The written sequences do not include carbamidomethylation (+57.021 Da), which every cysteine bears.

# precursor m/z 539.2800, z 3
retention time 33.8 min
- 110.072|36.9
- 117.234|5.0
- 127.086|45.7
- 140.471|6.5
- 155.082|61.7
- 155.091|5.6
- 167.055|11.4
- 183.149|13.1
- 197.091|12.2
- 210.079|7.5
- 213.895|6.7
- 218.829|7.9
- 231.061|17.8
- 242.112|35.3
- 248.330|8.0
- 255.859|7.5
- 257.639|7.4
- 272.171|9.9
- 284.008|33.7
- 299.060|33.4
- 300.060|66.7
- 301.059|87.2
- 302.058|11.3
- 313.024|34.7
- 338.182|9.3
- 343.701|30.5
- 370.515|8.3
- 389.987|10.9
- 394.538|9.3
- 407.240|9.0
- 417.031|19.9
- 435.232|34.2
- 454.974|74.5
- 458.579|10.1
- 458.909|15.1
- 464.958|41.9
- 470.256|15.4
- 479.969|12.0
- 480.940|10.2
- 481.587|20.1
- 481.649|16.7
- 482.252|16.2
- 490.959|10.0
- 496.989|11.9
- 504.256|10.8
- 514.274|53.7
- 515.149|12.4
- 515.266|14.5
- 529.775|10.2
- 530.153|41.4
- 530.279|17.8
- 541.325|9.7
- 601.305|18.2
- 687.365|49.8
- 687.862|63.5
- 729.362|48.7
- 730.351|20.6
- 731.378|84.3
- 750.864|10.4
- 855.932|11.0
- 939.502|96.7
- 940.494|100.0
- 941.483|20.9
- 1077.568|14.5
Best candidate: GPSPTVHPIQ[Deamidated]SPQNR
Reliability: 75%
Alternative assignments: GPSPTVHPIQSPQNR isolated at M+1 (15%)
Protein's organism: Homo sapiens
Measured neutral mass: 1614.818 Da
Explained peaks under the best match:
110.072 → imm(H)
127.086 → a2
155.082 → b2
242.112 → b3
257.639 → y4^2+
338.182 → internal TVH
435.232 → internal PTVH
458.909 → y12^3+
514.274 → y4
530.279 → y9-H2O^2+
601.305 → y5
687.862 → y12^2+
730.351 → y6
731.378 → y13^2+
940.494 → y8

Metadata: Source organism: Homo sapiens. Tandem mass spectra were obtained by HCD.